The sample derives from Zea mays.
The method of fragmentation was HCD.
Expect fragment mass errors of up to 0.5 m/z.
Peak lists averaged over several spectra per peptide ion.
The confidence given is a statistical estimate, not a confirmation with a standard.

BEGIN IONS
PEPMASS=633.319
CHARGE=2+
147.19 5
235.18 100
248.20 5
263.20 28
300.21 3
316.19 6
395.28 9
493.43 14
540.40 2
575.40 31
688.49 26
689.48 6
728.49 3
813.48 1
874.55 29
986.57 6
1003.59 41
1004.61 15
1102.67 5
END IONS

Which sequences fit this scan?
YVEWLYQHK, almost certain

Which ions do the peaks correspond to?
147.19 y1 +K; 575.40 y4 +YQH; 688.49 y5 +L; 874.55 y6 +W; 1003.59 y7 +E; 263.20 b2 +YV; 395.28 y3-NH3; 986.57 y7-NH3; 493.43 y7-H2O^2+; 235.18 a2; 689.48 y5 isotope; 1004.61 y7 isotope

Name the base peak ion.
Peak m/z 235.18 -> a2: the first 2 residues (YV), charge 1+, minus CO.